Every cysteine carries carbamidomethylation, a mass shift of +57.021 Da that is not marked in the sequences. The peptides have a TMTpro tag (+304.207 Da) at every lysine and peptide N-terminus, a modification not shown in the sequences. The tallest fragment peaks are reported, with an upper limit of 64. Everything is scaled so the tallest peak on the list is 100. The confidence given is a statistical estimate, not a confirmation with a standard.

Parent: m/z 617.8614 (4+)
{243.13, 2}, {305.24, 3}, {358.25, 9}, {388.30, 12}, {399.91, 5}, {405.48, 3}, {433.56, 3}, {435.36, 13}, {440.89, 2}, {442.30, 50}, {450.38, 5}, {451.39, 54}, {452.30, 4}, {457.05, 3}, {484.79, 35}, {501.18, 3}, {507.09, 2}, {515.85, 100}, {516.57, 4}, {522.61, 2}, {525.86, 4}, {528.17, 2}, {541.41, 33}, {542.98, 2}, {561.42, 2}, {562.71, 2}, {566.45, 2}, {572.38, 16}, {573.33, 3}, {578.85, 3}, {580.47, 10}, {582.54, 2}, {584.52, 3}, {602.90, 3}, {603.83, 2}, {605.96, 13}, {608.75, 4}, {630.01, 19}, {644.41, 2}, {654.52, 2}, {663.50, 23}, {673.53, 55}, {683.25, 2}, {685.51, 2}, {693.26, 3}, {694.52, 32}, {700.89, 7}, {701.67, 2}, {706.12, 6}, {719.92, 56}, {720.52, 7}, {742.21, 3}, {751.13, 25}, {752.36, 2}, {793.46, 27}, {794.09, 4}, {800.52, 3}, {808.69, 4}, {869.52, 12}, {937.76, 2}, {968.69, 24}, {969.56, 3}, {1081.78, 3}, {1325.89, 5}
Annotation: 435.36: b5^2, 442.30: y2^2, 451.39: y1, 452.30: y1+i, 484.79: b6^2, 515.85: y3^2, 541.41: b7^2, 572.38: y4^2, 605.96: b8^2, 630.01: y5^2, 654.52: b9-H2O^2, 663.50: b9^2, 694.52: y6^2, 719.92: b10^2, 751.13: y7^2, 793.46: b11^2, 800.52: y8^2, 869.52: b5, 968.69: b6, 969.56: b6+i, 1081.78: b7, 1325.89: b9
Peptide matches:
#1 SYQDAVLEDIFKK | confident
Chemical formula: C95[13C]21H185N19[15N]6O32
Calculated mass: 2467.4144 Da
Explained intensity: 73%
Bond coverage: 8 of 12
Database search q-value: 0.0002
Source protein: Peptidyl-prolyl cis-trans isomerase FKBP7 (FKBP7, Q9Y680)
Taxon: Homo sapiens

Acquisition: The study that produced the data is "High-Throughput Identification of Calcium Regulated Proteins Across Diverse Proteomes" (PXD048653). Derived from Homo sapiens. Experimental condition: strain: HEK293T; material: cell lysate, soluble fraction after heating; treatment: thermal gradient 42-62 °C (PISA). Digestion enzyme: trypsin. Tandem mass spectra were obtained on Orbitrap Eclipse by means of CID fragmentation. Low-resolution MS/MS; allow 0.5 m/z on fragment masses.